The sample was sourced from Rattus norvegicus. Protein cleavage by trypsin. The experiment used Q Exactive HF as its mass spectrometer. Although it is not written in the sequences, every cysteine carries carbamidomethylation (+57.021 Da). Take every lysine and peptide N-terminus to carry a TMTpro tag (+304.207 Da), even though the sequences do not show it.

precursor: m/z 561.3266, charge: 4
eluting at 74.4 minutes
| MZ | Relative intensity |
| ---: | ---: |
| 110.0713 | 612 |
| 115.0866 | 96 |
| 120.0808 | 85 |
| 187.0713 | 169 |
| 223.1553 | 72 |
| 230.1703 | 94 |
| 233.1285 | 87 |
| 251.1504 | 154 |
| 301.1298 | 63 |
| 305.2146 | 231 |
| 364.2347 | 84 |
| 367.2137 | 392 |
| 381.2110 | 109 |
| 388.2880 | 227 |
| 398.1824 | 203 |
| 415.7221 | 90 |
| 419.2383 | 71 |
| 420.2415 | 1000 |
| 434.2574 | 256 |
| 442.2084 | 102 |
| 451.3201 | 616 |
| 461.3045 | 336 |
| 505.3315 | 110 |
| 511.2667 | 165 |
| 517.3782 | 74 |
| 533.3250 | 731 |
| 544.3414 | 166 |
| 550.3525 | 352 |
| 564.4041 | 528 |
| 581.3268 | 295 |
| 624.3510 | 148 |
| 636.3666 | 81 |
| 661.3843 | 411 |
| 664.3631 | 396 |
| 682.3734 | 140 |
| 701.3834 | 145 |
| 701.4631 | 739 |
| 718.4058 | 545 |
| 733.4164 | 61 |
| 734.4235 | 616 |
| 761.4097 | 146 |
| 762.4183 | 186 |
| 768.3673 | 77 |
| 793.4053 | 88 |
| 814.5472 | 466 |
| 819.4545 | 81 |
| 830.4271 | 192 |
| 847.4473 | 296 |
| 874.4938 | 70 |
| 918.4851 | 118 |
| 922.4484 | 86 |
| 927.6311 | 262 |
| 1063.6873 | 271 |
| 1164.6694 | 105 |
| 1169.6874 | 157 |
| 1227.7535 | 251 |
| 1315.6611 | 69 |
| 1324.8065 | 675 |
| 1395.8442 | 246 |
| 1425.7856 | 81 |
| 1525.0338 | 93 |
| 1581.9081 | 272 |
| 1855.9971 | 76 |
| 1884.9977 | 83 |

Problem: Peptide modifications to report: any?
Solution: No, none.

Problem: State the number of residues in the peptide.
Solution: 14 residues.

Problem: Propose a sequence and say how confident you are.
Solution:
1. DLQGEAPYHLLHLK [secure, 99%]

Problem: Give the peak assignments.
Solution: 110.07 H immonium, 187.07 int(GE), 223.16 int(HL-CO), 251.15 int(HL), 301.13 int(YH), 305.21 cleaved tag, 364.23 int(HLL), 398.18 int(PYH), 420.24 b1, 451.32 y1, 505.33 a2, 511.27 int(PYHL), 533.33 b2, 564.40 y2, 624.35 int(PYHLL), 661.38 b3, 701.38 b4-NH3, 701.46 y3, 718.41 b4, 761.41 int(PYHLLH), 762.42 b11-H2O 2+, 814.55 y4, 819.45 a5, 830.43 b5-NH3, 847.45 b5, 918.49 b6, 927.63 y5, 1227.75 y7, 1315.66 b9, 1324.81 y8, 1395.84 y9, 1581.91 y11

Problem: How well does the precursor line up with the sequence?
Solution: Error +0.3 ppm vs. calculated m/z 561.3264.